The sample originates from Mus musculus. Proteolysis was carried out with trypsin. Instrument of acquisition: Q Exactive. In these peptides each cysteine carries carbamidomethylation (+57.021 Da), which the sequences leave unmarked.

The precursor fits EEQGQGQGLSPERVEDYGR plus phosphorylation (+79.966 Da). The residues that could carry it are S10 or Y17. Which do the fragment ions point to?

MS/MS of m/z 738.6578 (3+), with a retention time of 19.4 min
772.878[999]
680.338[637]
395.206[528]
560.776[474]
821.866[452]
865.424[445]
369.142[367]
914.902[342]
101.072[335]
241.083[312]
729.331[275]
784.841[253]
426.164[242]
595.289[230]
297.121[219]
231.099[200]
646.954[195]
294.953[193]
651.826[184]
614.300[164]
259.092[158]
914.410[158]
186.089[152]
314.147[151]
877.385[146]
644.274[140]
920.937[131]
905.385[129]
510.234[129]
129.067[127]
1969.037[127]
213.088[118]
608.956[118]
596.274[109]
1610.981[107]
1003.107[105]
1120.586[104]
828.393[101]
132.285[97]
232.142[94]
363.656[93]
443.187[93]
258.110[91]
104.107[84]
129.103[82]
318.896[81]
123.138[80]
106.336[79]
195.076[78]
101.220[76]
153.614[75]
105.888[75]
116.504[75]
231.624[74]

The modification is placed on S10, which gives EEQGQGQGLS[Phospho]PERVEDYGR. A fit to y3+ at 395.206, y4+ at 510.234 and y9++ at 560.776 is obtained with S10 and not with Y17.

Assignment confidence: almost certain, 99%
What each peak is: 772.88 = y14-H3PO4++; 680.34 = y12-H3PO4++; 395.21 = y3+; 560.78 = y9++; 821.87 = y14++; 865.42 = y16-H3PO4++; 369.14 = b3-H2O+; 101.07 = imm(Q); 241.08 = b2-H2O+; 729.33 = y12++; 784.84 = y13-NH3++; 426.16 = b4-H2O+; 595.29 = y10-H3PO4++; 231.10 = a2+; 651.83 = y11-H3PO4++; 259.09 = b2+; 914.41 = y16++; 186.09 = internal-QG; 314.15 = internal-QGQ; 877.39 = y15-NH3++; 644.27 = y10++; 510.23 = y4+; 232.14 = y2+; 258.11 = internal-EQ